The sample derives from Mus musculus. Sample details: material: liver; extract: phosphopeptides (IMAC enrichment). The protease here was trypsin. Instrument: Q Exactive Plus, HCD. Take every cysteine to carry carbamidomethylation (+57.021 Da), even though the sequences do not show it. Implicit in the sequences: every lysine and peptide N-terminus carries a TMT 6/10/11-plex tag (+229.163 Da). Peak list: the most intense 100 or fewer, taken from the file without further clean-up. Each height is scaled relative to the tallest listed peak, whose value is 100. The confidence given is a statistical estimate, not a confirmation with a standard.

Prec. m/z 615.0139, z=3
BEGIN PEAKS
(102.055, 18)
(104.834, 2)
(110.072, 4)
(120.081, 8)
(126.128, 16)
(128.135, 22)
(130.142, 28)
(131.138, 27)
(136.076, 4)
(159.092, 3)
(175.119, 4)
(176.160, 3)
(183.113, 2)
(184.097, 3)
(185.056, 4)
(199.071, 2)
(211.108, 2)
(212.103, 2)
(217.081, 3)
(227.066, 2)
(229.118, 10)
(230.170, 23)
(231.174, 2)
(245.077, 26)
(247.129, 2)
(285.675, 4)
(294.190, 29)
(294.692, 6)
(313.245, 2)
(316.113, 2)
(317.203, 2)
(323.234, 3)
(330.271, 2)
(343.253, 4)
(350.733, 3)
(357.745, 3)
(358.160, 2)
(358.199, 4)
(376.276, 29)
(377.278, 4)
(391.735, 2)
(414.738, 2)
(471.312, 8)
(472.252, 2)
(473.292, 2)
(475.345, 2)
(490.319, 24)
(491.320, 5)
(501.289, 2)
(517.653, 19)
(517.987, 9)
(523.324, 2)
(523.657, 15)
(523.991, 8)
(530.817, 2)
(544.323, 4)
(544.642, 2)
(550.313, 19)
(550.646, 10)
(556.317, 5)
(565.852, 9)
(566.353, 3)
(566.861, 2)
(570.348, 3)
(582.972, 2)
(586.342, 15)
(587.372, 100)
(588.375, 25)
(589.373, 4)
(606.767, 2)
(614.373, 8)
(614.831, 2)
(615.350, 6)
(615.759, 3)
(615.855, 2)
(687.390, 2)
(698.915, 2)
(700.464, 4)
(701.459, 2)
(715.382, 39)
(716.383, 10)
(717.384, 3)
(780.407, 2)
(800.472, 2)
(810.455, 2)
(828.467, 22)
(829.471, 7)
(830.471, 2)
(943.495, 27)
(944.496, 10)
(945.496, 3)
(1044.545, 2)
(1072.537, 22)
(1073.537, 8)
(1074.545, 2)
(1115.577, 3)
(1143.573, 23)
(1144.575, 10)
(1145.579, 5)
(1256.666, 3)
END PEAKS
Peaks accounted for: 102.055 [imm(E)], 126.128 [reporter], 128.135 [reporter], 130.142 [reporter], 131.138 [reporter], 212.103 [int PN], 217.081 [int DE-CO], 227.066 [int DE-H2O], 229.118 [int ID], 230.170 [intact tag], 231.174 [intact tag M+1], 245.077 [int DE], 285.675 [y3-NH3++], 294.190 [y3++], 294.692 [y3++ M+1], 316.113 [int DEA], 343.253 [b1], 350.733 [y4++], 358.160 [int DEI], 376.276 [y1], 377.278 [y1 M+1], 471.312 [b2], 473.292 [y2-NH3], 490.319 [y2], 491.320 [y2 M+1], 556.317 [y8-NH3++], 570.348 [y3-NH3], 586.342 [b3], 587.372 [y3], 588.375 [y3 M+1], 589.373 [y3 M+2], 687.390 [a4], 715.382 [b4], 716.383 [b4 M+1], 717.384 [b4 M+2], 800.472 [a5], 810.455 [b5-H2O], 828.467 [b5], 829.471 [b5 M+1], 830.471 [b5 M+2], 943.495 [b6], 944.496 [b6 M+1], 945.496 [b6 M+2], 1044.545 [a7], 1072.537 [b7], 1073.537 [b7 M+1], 1074.545 [b7 M+2], 1115.577 [a8], 1143.573 [b8], 1144.575 [b8 M+1], 1145.579 [b8 M+2], 1256.666 [b9]
Proposed sequence: LQDEIDEALPNK (prob. 0.99)
Formula: C75[13C]8H137N17[15N]2O27
Monoisotopic mass: 1842.0140 Da
Mass error: +3.2 ppm
Explained intensity: 76%
Measured neutral mass: 1842.020 Da
Order taken from the database: none